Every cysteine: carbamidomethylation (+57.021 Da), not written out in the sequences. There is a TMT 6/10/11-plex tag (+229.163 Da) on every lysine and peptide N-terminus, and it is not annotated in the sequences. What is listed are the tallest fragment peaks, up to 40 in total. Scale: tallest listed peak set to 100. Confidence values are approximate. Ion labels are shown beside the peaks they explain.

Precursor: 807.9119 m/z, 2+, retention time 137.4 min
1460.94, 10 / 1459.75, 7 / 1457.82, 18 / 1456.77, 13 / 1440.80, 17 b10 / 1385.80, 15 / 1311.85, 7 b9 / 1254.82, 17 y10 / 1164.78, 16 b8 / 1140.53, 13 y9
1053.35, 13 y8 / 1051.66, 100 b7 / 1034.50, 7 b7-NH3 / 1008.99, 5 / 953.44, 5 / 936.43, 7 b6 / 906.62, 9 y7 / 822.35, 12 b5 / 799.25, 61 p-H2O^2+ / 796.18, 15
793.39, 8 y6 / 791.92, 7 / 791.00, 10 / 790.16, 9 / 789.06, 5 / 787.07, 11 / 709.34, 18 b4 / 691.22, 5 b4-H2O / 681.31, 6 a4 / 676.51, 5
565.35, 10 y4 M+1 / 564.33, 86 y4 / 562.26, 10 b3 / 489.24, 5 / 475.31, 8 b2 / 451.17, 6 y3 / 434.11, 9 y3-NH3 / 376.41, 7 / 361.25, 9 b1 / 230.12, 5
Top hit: MNSFINDIFER
Estimated probability: 99%
Chemical formula: C69[13C]4H112N17[15N]O21S; Calculated monoisotopic mass: 1613.8075 Da; Precursor error: +1.1 ppm; Share of listed intensity explained: 75%; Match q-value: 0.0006; Species: Paratrimastix pyriformis; Precursor neutral mass: 1613.809 Da; Termini: one end was not made by the enzyme

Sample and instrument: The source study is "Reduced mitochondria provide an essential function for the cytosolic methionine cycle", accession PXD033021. The sample material stems from Paratrimastix pyriformis. Conditions of this sample: material: cells; tmt channels: differential centrifugation subcellular fractions (LOPIT). Proteolytic enzyme: trypsin. Instrument used: Orbitrap Fusion. Fragmentation used: CID. Fragment masses are of low resolution, good to about 0.5 m/z.